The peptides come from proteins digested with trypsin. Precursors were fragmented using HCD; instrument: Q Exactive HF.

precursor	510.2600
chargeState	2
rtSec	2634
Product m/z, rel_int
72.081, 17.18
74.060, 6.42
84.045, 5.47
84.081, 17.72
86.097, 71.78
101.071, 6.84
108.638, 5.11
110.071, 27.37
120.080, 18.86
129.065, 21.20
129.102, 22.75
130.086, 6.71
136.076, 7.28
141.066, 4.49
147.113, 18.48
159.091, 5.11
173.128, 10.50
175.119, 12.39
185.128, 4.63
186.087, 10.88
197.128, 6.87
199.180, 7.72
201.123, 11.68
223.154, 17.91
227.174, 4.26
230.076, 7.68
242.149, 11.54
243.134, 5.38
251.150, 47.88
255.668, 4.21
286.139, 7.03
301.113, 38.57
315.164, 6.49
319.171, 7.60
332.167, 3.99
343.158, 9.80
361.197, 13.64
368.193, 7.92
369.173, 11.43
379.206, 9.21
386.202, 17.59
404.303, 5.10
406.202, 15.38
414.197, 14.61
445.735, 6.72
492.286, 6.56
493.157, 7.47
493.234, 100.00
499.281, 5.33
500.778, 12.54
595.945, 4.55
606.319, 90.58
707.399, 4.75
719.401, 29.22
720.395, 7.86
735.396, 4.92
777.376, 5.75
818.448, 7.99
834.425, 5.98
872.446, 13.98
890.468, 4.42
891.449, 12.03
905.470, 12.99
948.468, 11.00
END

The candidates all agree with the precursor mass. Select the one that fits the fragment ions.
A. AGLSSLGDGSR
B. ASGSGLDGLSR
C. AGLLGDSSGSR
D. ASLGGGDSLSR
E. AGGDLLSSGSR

E - AGGDLLSSGSR. The matched b and y ions number 6 for A, 2 for B, 8 for C, 3 for D and 13 for E.

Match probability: 99%
What each peak is:
mz,ion
175.119,y1
319.171,y3
406.202,y4
493.234,y5
606.319,y6
719.401,y7
834.425,y8
891.449,y9
948.468,y10
129.065,b2
186.087,b3
301.113,b4
414.197,b5
101.071,a2
386.202,a5
173.128,internal-LS-CO
199.180,internal-LL-CO
201.123,internal-LS
227.174,internal-LL
230.076,internal-GGD
286.139,internal-GDL
343.158,internal-GGDL
86.097,imm(L/I)